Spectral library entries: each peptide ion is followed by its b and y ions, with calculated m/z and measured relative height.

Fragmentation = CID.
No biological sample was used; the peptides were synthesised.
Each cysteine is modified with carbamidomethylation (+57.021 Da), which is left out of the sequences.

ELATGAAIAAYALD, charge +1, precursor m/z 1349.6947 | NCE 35
415.219 (I=3) = b4+,
481.229 (I=1) = y4+,
543.277 (I=9) = b6+,
552.266 (I=8) = y5+,
614.314 (I=32) = b7+,
623.304 (I=5) = y6+,
727.398 (I=125) = b8+,
736.388 (I=53) = y7+,
798.436 (I=152) = b9+,
807.425 (I=14) = y8+,
869.473 (I=213) = b10+,
878.462 (I=9) = y9+,
935.483 (I=16) = y10+,
1032.536 (I=650) = b11+,
1036.531 (I=35) = y11+,
1103.573 (I=1000) = b12+,
1107.568 (I=31) = y12+,
1216.657 (I=849) = b13+,
1220.652 (I=9) = y13+

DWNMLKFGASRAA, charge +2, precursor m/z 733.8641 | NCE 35
302.114 (I=174) = b2+,
317.193 (I=20) = y3+,
340.180 (I=9) = y7++,
404.225 (I=104) = y4+,
404.227 (I=104) = y8++,
416.156 (I=250) = b3+,
460.769 (I=34) = y9++,
468.226 (I=15) = b7++,
475.262 (I=75) = y5+,
526.289 (I=52) = y10++,
532.255 (I=494) = b9++,
532.284 (I=494) = y6+,
547.197 (I=215) = b4+,
575.771 (I=40) = b10++,
583.311 (I=231) = y11++,
653.822 (I=232) = b11++,
660.281 (I=212) = b5+,
676.351 (I=816) = y12++,
679.352 (I=1000) = y7+,
689.340 (I=493) = b12++,
788.376 (I=11) = b6+,
807.447 (I=671) = y8+,
920.531 (I=389) = y9+,
935.444 (I=164) = b7+,
992.466 (I=38) = b8+,
1051.572 (I=122) = y10+,
1063.503 (I=26) = b9+,
1150.535 (I=25) = b10+,
1165.615 (I=59) = y11+,
1306.636 (I=2) = b11+,
1351.694 (I=1) = y12+

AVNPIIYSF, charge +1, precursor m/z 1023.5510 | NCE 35
285.156 (I=1) = b3+,
382.208 (I=18) = b4+,
416.182 (I=8) = y3+,
495.293 (I=158) = b5+,
529.266 (I=25) = y4+,
608.377 (I=757) = b6+,
642.350 (I=6) = y5+,
739.403 (I=677) = y6+,
771.440 (I=1000) = b7+,
853.445 (I=224) = y7+,
858.472 (I=888) = b8+,
952.514 (I=1) = y8+

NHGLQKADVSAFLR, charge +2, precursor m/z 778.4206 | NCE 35
252.109 (I=262) = b2+,
288.203 (I=39) = y2+,
309.131 (I=201) = b3+,
375.206 (I=12) = b7++,
404.222 (I=27) = y7++,
422.215 (I=213) = b4+,
432.720 (I=5) = b8++,
435.271 (I=87) = y3+,
482.254 (I=19) = b9++,
503.788 (I=24) = y9++,
506.309 (I=93) = y4+,
525.770 (I=6) = b10++,
550.273 (I=245) = b5+,
561.289 (I=17) = b11++,
567.817 (I=39) = y10++,
593.341 (I=281) = y5+,
624.359 (I=26) = y11++,
652.870 (I=773) = y12++,
678.368 (I=184) = b6+,
691.365 (I=40) = b13++,
692.409 (I=1000) = y6+,
721.399 (I=909) = y13++,
749.405 (I=85) = b7+,
807.436 (I=490) = y7+,
864.432 (I=444) = b8+,
878.473 (I=988) = y8+,
963.501 (I=120) = b9+,
1006.568 (I=713) = y9+,
1050.533 (I=50) = b10+,
1121.570 (I=54) = b11+,
1134.627 (I=515) = y10+,
1247.711 (I=286) = y11+,
1268.638 (I=36) = b12+,
1304.732 (I=802) = y12+,
1381.722 (I=83) = b13+,
1441.791 (I=1) = y13+

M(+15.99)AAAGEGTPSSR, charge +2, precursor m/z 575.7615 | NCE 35
175.119 (I=8) = y1+,
219.080 (I=323) = b2+,
262.151 (I=103) = y2+,
290.117 (I=380) = b3+,
349.183 (I=17) = y3+,
361.154 (I=323) = b4+,
418.175 (I=65) = b5+,
431.207 (I=6) = y9++,
446.236 (I=981) = y4+,
466.725 (I=34) = y10++,
502.244 (I=12) = y11++,
547.218 (I=462) = b6+,
547.283 (I=462) = y5+,
604.240 (I=624) = b7+,
604.305 (I=624) = y6+,
705.287 (I=400) = b8+,
733.348 (I=205) = y7+,
790.369 (I=1000) = y8+,
861.406 (I=860) = y9+,
889.372 (I=25) = b10+,
932.443 (I=348) = y10+,
976.404 (I=12) = b11+,
1003.480 (I=25) = y11+

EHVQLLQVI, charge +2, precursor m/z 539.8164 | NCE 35
231.170 (I=260) = y2+,
267.109 (I=5) = b2+,
304.164 (I=2) = b5++,
359.229 (I=156) = y3+,
360.706 (I=5) = b6++,
366.177 (I=21) = b3+,
424.735 (I=74) = b7++,
472.313 (I=91) = y4+,
474.269 (I=1000) = b8++,
494.236 (I=67) = b4+,
585.397 (I=35) = y5+,
607.320 (I=101) = b5+,
713.456 (I=12) = y6+,
720.404 (I=237) = b6+,
812.524 (I=7) = y7+,
848.462 (I=538) = b7+,
947.531 (I=99) = b8+,
949.583 (I=1) = y8+

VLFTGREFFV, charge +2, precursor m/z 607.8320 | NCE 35
213.160 (I=154) = b2+,
265.155 (I=215) = y2+,
337.703 (I=1) = b6++,
349.187 (I=3) = y5++,
360.228 (I=74) = b3+,
402.224 (I=2) = b7++,
412.223 (I=24) = y3+,
428.222 (I=4) = y7++,
461.276 (I=123) = b4+,
475.758 (I=172) = b8++,
501.756 (I=577) = y8++,
518.297 (I=12) = b5+,
541.266 (I=138) = y4+,
549.293 (I=1000) = b9++,
558.298 (I=71) = y9++,
674.398 (I=44) = b6+,
697.367 (I=28) = y5+,
754.388 (I=238) = y6+,
803.441 (I=71) = b7+,
855.436 (I=287) = y7+,
950.509 (I=442) = b8+,
1002.504 (I=597) = y8+,
1097.578 (I=130) = b9+,
1115.588 (I=17) = y9+